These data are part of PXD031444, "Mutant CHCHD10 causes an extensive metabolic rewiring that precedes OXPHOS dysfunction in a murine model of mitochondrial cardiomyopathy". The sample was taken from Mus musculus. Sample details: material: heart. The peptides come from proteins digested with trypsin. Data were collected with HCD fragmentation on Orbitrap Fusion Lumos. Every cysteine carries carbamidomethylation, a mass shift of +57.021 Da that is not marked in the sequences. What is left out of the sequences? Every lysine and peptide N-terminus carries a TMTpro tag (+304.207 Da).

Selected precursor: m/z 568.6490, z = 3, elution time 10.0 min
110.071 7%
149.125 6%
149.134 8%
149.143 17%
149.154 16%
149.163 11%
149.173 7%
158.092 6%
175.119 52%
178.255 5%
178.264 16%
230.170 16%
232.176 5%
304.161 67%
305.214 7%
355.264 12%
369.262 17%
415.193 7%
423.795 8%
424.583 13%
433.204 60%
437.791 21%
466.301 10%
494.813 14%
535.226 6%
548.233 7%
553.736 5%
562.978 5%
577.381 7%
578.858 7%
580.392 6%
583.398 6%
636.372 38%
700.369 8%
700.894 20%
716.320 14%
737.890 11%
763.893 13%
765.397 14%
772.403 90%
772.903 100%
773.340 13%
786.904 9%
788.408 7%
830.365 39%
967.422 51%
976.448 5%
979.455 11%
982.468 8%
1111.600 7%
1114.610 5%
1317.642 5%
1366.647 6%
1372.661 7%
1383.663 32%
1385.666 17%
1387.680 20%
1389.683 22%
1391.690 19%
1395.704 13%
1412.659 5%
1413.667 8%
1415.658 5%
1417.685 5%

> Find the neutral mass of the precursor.
It is 1702.925 Da, since (m/z − 1.00728) × 3 gives that value.

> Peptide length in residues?
Its length is 10 residues.

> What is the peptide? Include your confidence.
KHGGPADEER (99%)

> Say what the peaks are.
{"110.071": "immonium H", "158.092": "y1-NH3", "175.119": "y1", "304.161": "y2", "305.214": "cleaved tag", "369.262": "b1++", "415.193": "y3-H2O", "433.204": "y3", "437.791": "b2++", "466.301": "b3++", "494.813": "b4++", "548.233": "y4", "562.978": "prec-NH3+++", "578.858": "b6++", "636.372": "b7++", "700.894": "b8++", "716.320": "y6", "773.340": "y7", "830.365": "y8", "967.422": "y9"}